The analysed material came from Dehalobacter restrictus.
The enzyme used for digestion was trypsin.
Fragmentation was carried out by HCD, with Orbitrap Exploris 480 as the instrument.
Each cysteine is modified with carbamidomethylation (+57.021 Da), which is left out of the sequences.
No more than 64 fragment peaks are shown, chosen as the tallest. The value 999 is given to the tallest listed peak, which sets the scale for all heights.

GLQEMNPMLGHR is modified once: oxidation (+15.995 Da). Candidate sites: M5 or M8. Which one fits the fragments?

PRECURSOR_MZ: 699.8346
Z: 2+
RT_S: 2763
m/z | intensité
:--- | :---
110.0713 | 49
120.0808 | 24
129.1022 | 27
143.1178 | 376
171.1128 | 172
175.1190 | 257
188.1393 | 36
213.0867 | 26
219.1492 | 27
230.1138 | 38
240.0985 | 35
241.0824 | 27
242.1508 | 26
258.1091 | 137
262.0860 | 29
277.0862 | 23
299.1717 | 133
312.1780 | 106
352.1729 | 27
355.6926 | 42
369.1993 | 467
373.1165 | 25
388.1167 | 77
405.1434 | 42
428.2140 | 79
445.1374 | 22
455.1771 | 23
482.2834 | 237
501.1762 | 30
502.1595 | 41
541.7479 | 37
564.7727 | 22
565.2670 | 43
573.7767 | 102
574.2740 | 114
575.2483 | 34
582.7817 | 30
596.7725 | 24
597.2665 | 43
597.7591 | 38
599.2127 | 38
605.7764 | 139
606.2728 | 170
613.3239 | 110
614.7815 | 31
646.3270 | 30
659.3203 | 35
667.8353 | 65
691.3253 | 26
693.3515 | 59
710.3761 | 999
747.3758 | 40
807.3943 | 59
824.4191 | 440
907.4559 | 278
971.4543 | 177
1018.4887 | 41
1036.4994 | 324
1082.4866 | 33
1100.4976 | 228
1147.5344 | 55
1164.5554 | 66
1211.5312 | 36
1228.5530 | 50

Modification site M5, peptide GLQEM(+15.99)NPMLGHR. On the basis of y5 at 613.3239, y6 at 710.3761 and y7 at 824.4191, the site that fits is M5, not M8.

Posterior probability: 99%
Annotated peaks:
ion	m/z
y1	175.1190
y2	312.1780
y3	369.1993
y4	482.2834
y5	613.3239
y6	710.3761
y6++	355.6926
y7	824.4191
y8	971.4543
y9	1100.4976
y10	1228.5530
y10++	614.7815
b2	171.1128
b3	299.1717
b4	428.2140
b5	575.2483
y3-NH3	352.1729
y6-NH3	693.3515
y7-NH3	807.3943
y8-CH4SO	907.4559
y9-CH4SO	1036.4994
y9-H2O	1082.4866
y9-H2O++	541.7479
y10-CH4SO	1164.5554
y10-NH3	1211.5312
y10-CH4SO++	582.7817
y10-H2O++	605.7764
y10-NH3++	606.2728
a2	143.1178
precursor-CH4SO++	667.8353
precursor-NH3++	691.3253
QE-CO internal	230.1138
QE-H2O internal	240.0985
LQ internal	242.1508
QE internal	258.1091
M(+15.99)N internal	262.0860
EM(+15.99) internal	277.0862
QEM(+15.99) internal	405.1434
imm. H	110.0713